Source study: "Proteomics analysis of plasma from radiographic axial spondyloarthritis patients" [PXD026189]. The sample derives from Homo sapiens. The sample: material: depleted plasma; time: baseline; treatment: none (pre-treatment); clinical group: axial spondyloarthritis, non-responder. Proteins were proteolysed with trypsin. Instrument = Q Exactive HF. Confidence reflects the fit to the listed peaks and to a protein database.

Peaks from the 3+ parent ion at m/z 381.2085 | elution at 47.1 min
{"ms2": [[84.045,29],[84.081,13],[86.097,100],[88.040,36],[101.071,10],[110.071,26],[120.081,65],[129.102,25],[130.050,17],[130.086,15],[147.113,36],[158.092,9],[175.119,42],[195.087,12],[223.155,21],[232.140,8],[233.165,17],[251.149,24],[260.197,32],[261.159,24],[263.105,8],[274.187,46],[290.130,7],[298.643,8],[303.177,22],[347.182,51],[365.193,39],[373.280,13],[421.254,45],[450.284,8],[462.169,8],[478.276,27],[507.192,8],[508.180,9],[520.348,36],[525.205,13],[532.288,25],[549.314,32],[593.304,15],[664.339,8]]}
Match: HINIDQFVR (secure, 99%)
PTMs: none
Calculated monoisotopic mass: 1140.6040 Da
Matched intensity: 67%
Cleavages seen: 7 of 8
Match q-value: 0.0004
Order taken from the database: H1-I2
What each peak is: {"84.045": "immonium Q-NH3", "86.097": "immonium L/I", "88.040": "immonium D", "101.071": "immonium Q", "110.071": "immonium H", "120.081": "immonium F", "158.092": "y1-NH3", "175.119": "y1", "223.155": "a2", "251.149": "b2", "274.187": "y2", "347.182": "b3-H2O", "365.193": "b3", "421.254": "y3", "450.284": "a4", "478.276": "b4", "532.288": "y4-NH3", "549.314": "y4", "593.304": "b5", "664.339": "y5"}